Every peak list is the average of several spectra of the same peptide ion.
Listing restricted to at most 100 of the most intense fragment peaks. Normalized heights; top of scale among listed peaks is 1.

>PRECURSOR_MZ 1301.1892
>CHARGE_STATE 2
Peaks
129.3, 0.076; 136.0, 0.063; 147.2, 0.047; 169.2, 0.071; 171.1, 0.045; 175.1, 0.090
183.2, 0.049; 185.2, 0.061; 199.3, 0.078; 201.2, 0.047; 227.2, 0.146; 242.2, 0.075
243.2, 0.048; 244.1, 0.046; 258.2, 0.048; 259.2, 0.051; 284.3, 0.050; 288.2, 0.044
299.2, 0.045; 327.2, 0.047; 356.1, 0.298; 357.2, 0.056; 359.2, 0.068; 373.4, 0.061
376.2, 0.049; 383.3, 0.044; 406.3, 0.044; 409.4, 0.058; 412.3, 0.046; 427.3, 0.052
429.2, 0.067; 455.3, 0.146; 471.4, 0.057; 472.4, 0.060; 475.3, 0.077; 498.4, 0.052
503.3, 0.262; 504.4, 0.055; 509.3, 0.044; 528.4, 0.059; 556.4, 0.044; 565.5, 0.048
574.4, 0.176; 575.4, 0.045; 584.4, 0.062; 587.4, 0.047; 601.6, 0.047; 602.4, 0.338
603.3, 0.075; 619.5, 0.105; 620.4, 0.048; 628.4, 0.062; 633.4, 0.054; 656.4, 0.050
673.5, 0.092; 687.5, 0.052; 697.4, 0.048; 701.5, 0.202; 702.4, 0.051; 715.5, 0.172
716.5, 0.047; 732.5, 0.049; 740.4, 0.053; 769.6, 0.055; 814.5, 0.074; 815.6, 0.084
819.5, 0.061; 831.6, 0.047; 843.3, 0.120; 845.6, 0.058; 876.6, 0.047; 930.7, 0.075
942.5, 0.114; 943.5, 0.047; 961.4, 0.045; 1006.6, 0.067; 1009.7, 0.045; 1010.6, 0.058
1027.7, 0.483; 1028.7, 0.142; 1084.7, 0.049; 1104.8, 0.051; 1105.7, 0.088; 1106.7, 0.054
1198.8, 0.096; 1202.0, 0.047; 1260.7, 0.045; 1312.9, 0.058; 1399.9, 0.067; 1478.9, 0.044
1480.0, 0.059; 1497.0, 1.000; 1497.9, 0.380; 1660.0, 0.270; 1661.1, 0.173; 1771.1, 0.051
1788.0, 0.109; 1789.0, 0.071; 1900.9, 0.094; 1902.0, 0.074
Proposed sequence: VPEEFVLQYPSNGNPPTLFLAIR
P(correct): 99%
PTMs: none; Explained intensity: 61%
Identified fragments: 169.2 a2 | 175.1 y1 | 288.2 y2 | 359.2 y3 | 427.3 a4 | 455.3 b4 | 472.4 y4 | 574.4 a5 | 584.4 b5-H2O | 602.4 b5 | 603.3 b5 13C | 619.5 y5 | 620.4 y5 13C | 673.5 a6 | 701.5 b6 | 702.4 b6 13C | 715.5 y6-NH3 | 716.5 y6-NH3 13C | 732.5 y6 | 814.5 b7 | 815.6 y7-H2O | 930.7 y8 | 942.5 b8 | 943.5 b8 13C | 1009.7 y9-H2O | 1010.6 y9-NH3 | 1027.7 y9 | 1028.7 y9 13C | 1105.7 b9 | 1106.7 b9 13C | 1198.8 y11 | 1312.9 y12 | 1399.9 y13 | 1478.9 y14-H2O | 1497.0 y14 | 1497.9 y14 13C | 1660.0 y15 | 1661.1 y15 13C | 1771.1 y16-NH3 | 1788.0 y16 | 1789.0 y16 13C | 1900.9 y17 | 1902.0 y17 13C

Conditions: The biological material was derived from Zea mays. Ion dissociation was performed by HCD. The fragment scans are low resolution (about ±0.5 m/z).